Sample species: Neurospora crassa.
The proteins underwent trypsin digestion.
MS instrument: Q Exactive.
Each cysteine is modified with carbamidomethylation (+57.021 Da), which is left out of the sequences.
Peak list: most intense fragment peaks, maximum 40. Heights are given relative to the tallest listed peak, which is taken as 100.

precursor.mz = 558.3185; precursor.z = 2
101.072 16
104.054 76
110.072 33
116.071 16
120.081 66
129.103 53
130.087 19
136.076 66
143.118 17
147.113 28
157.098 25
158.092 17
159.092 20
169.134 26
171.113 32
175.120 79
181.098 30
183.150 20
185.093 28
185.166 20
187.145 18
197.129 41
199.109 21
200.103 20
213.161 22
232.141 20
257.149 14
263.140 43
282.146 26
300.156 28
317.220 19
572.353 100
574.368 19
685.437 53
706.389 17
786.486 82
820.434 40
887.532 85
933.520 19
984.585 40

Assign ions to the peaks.
imm(M)	104.054
y1-NH3	158.092
y1	175.120
int(PTT-H2O)	282.146
int(PTT)	300.156
y5	572.353
y6	685.437
y7	786.486
y8	887.532
y9	984.585

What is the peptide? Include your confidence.
MPTTLGINLR (secure)

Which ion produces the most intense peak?
Assignment for m/z 572.353: y5, i.e. the last 5 residues (GINLR), charge 1+.

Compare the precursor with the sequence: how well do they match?
Computed m/z 558.3157, giving +5.0 ppm error.

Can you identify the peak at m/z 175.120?
m/z 175.120 is identified as y1, representing the last residue (R), charge 1+.